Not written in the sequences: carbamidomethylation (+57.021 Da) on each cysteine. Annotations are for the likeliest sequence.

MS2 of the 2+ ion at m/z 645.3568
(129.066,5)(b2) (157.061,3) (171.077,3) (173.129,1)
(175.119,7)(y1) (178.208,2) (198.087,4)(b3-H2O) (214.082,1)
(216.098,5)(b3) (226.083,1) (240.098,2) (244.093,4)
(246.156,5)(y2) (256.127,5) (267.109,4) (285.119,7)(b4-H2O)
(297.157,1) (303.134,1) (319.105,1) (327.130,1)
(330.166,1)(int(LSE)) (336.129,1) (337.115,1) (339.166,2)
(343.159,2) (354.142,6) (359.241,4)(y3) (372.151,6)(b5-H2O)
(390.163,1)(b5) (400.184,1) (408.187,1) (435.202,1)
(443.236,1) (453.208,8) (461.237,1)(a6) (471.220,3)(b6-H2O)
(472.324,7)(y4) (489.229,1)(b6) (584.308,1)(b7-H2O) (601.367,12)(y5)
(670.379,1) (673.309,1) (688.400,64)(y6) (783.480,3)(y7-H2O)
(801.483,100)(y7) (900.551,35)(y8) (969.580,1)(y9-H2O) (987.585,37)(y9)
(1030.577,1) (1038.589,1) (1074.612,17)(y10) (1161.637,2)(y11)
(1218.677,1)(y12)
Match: AGSSSVLSELLAR
Confidence: 99%
Other possibilities: none found
Error: +0.3 ppm
Protein's organism: Trichoplusia ni

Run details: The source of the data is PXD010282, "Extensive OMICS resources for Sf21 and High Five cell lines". Species in the dataset: Spodoptera frugiperda and Trichoplusia ni. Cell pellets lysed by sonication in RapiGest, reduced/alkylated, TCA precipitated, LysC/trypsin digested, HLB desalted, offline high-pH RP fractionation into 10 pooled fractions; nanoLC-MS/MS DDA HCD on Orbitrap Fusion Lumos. Sample details: strain: High Five; material: cells; extract: tryptic peptides, high pH reversed-phase prefractionated; method: MaxQuant Andromeda peak list, HCD FTMS. Digestion enzyme: trypsin. The software merged each recognised isotope cluster into one peak at charge 1.